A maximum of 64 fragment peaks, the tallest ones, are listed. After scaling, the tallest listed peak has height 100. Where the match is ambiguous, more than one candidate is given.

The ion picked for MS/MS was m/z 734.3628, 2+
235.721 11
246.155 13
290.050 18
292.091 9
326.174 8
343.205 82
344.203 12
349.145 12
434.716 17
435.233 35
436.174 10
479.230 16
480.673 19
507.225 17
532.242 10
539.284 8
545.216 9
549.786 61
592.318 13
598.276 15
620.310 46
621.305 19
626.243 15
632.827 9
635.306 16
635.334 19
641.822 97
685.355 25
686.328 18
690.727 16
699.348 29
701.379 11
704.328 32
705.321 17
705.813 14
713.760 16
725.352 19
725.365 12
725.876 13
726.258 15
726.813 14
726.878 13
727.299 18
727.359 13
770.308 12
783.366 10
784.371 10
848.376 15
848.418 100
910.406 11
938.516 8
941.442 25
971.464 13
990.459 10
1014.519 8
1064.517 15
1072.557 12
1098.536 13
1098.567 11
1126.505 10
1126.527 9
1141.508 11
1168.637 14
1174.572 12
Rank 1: ANPSHIYNIDPAR
Assignment confidence: very strong
PTMs: none
Monoisotopic mass: 1466.7266 Da
Precursor mass error: -10.6 ppm
Matched intensity: 46%
Termini: one end was not made by the enzyme
Residues whose order the peaks leave open: A1-N2, P3-S4, N8-D10, A12-R13
Peak annotations:
m/z 246.155: y2
m/z 343.205: y3
m/z 685.355: y6
m/z 848.418: y7
m/z 1098.567: y9
m/z 549.786: y9²⁺
m/z 641.822: y11²⁺
m/z 507.225: b5
m/z 620.310: b6
m/z 783.366: b7
m/z 326.174: y3-NH3
m/z 632.827: y11-H2O²⁺
m/z 479.230: a5
m/z 592.318: a6
m/z 725.365: prec-H2O²⁺
m/z 435.233: internal PSHI
m/z 784.371: b7 isotope

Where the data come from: Sample details: organism: Macaca fascicularis; material: sperm. Protein cleavage by trypsin. Mass spectrometer used: timsTOF Pro.